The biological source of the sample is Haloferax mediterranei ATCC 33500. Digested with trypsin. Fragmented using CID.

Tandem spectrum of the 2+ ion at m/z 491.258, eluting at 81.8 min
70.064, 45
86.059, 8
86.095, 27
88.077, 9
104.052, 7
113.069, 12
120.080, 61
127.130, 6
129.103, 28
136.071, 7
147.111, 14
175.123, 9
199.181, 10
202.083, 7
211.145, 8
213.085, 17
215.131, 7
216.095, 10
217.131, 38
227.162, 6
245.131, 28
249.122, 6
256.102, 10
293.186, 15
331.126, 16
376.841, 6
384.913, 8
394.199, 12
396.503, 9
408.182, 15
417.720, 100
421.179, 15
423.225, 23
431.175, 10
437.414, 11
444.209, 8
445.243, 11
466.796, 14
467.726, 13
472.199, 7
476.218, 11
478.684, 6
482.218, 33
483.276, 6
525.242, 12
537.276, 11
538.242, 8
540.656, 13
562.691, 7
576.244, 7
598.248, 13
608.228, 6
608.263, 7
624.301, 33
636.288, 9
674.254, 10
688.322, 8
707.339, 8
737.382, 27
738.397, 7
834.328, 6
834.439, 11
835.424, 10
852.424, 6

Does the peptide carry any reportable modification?
No, none.

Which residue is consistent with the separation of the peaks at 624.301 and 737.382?
The spacing comes out at 113.081. That corresponds to leucine or isoleucine (L/I), residue mass 113.084.

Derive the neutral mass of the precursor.
Take the m/z, subtract 1.00728, multiply what remains by 2, and you get 980.501 Da.

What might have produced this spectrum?
FPLSNEFK, probability 99%

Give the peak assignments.
70.064 = Imm-P, 86.095 = Imm-L/I, 120.080 = Imm-F, 129.103 = y1-H2O, 147.111 = y1, 202.083 = int. SN, 211.145 = int. PL, 217.131 = a2, 245.131 = b2, 331.126 = int. SNE, 417.720 = y7++, 423.225 = y3, 444.209 = int. LSNE, 445.243 = b4, 537.276 = y4, 624.301 = y5, 688.322 = b6, 737.382 = y6, 834.439 = y7

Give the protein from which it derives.
C4-dicarboxylate ABC transporter substrate-binding protein (imp, I3R8S8), residues 70 to 77.